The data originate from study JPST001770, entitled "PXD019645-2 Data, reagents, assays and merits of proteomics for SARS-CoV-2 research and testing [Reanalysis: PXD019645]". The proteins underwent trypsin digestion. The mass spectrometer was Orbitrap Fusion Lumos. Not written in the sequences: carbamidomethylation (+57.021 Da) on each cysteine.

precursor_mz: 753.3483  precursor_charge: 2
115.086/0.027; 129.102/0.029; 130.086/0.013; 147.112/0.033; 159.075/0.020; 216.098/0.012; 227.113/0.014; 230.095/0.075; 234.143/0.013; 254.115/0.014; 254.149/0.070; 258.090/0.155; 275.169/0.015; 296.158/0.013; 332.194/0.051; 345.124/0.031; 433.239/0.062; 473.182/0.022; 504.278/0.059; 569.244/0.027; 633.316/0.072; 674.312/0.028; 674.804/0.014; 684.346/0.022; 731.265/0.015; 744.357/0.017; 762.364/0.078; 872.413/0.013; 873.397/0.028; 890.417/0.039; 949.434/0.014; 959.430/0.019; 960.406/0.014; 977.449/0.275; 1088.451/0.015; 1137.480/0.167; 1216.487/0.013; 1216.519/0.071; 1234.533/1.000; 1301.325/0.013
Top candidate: ASLPCSQEEATGGAK
Probability correct: 99%
Lower-ranked matches: none
Explained intensity: 92%
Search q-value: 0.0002
Residues the ladder does not order: A1-S2, G13-A14
Fragment annotation:
m/z 129.102: y(1)-18
m/z 130.086: y(1)-17
m/z 147.112: y(1)
m/z 159.075: b(2)
m/z 216.098: int. SQ
m/z 230.095: int. PC-28
m/z 254.149: b(3)-18
m/z 258.090: int. PC
m/z 275.169: y(3)
m/z 332.194: y(4)
m/z 345.124: int. PCS
m/z 433.239: y(5)
m/z 473.182: int. PCSQ
m/z 504.278: y(6)
m/z 569.244: y(11)^2+
m/z 633.316: y(7)
m/z 674.312: y(13)^2+
m/z 731.265: int. PCSQEE
m/z 762.364: y(8)
m/z 872.413: y(9)-18
m/z 873.397: y(9)-17
m/z 890.417: y(9)
m/z 959.430: y(10)-18
m/z 977.449: y(10)
m/z 1137.480: y(11)
m/z 1216.519: y(12)-18
m/z 1234.533: y(12)